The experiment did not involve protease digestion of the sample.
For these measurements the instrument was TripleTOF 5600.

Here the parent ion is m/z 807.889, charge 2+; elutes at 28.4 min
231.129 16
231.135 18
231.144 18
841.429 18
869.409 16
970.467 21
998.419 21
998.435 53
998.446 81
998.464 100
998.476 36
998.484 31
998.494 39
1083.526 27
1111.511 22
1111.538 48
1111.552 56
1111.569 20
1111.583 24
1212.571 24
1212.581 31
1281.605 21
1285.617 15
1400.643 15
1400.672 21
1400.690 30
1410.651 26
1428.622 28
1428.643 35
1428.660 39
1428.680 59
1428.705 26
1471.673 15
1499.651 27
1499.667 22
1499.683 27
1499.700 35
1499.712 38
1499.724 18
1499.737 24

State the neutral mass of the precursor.
Mass (neutral) 1613.763 Da, computed as (m/z − 1.00728) × 2.

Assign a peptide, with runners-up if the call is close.
DSSIRYFEITSEAP
Posterior probability: 99%

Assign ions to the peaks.
- b7+, 869.41
- b8+, 998.46
- b9+, 1111.54
- b10+, 1212.58
- b11-H2O+, 1281.61
- a12+, 1400.67
- b12-H2O+, 1410.65
- b12+, 1428.66
- b13+, 1499.70
- y13+, 1499.74

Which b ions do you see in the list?
b7, b8, b9, b10, b12 and b13.